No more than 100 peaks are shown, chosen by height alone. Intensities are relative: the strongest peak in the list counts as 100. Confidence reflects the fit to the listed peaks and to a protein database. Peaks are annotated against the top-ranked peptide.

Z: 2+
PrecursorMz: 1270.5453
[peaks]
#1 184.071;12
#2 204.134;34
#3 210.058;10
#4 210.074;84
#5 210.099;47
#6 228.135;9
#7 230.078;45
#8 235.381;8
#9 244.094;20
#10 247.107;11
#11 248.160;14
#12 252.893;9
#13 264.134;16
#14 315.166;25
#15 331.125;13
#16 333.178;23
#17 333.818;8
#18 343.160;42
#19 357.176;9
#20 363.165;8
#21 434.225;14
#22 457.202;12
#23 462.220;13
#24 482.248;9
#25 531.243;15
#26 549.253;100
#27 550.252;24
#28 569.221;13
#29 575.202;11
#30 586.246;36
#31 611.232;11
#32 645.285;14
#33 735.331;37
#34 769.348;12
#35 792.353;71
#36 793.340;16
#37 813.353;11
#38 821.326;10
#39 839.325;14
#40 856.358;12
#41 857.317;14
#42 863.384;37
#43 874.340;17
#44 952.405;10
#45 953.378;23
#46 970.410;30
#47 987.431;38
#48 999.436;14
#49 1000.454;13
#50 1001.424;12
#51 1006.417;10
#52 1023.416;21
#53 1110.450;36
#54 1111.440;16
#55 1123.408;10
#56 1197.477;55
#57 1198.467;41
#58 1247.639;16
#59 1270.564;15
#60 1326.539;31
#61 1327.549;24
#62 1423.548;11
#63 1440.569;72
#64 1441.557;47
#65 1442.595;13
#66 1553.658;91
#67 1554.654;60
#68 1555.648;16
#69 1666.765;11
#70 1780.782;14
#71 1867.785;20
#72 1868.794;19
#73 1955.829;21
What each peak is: 204.13 = y2; 333.18 = y3; 462.22 = y4; 549.25 = y5; 735.33 = y6; 792.35 = y7; 863.38 = y8; 1023.42 = y9; 1110.45 = y10; 1197.48 = y11; 1326.54 = y12; 1440.57 = y13; 1553.66 = y14; 1666.77 = y15; 1780.78 = y16; 1867.79 = y17; 230.08 = b2; 343.16 = b3; 457.20 = b4; 586.25 = b5; 874.34 = b8; 987.43 = b9; 531.24 = y5-H2O; 1423.55 = y13-NH3; 569.22 = b5-NH3; 856.36 = b8-H2O; 857.32 = b8-NH3; 970.41 = b9-NH3; 315.17 = a3; 228.14 = int. LN; 244.09 = int. NE; 331.13 = int. NES; 357.18 = int. LNE; 550.25 = y5 iso1; 1111.44 = y10 iso1; 1198.47 = y11 iso1; 1327.55 = y12 iso1; 1441.56 = y13 iso1; 1554.65 = y14 iso1; 1555.65 = y14 iso2; 1868.79 = y17 iso1
Best candidate: NDLNESSNILNESSC(cam)AGWSEEGK
Confidence: confident
PTMs: carbamidomethylation on C15
Chemical formula: C102H158N30O44S
Matched intensity: 72%
Bonds covered: 20 of 22
Observed mass: 2539.076 Da

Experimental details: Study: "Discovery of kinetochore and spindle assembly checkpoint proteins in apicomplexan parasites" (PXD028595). The material is from Plasmodium berghei anka. Experimental condition: strain: ANKA; extract: immunoprecipitation (on-bead digest). The instrument in this experiment was Q Exactive HF.